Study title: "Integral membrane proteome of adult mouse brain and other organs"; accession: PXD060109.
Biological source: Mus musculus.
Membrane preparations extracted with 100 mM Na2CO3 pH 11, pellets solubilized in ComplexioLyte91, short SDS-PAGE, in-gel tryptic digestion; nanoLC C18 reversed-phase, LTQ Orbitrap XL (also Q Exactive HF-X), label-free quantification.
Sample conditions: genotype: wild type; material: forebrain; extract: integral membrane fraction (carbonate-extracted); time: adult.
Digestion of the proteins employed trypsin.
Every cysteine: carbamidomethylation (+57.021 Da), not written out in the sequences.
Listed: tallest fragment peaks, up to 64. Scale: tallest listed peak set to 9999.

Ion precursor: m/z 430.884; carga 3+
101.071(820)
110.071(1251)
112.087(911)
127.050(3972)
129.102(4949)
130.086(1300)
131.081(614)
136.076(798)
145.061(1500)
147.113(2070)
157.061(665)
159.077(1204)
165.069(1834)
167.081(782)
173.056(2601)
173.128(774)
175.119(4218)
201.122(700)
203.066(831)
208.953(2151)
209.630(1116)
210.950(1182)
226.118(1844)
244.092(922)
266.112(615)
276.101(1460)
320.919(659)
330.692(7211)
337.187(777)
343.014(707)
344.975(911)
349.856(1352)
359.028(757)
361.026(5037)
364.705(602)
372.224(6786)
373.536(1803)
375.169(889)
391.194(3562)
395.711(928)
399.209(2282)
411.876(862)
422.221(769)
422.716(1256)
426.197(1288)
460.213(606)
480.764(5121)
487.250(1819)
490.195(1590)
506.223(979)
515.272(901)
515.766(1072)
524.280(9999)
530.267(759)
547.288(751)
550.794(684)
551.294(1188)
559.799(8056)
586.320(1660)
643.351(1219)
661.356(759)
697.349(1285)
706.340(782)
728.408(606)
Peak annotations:
y1: 175.119
y3: 391.194
y4: 506.223
y6++: 395.711
y8++: 480.764
y9++: 524.280
y9+++: 349.856
y10++: 559.799
y10+++: 373.536
y11+++: 411.876
b2: 173.056
b3: 244.092
y9-H2O++: 515.272
y9-NH3++: 515.766
y10-H2O++: 550.794
a2: 145.061
imm(R-NH3): 112.087
Candidate: GDASGLKRN[Deamidated]SER, probability 0.98
PTMs: deamidation on N9 | Molecular formula: C50H87N19O21 | Monoisotopic mass: 1289.6324 Da | Bonds covered: 8 of 11 | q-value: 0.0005 | Measured neutral mass: 1289.630 Da | Residues whose order the peaks leave open: G5-L6, K7-R8, S10-E11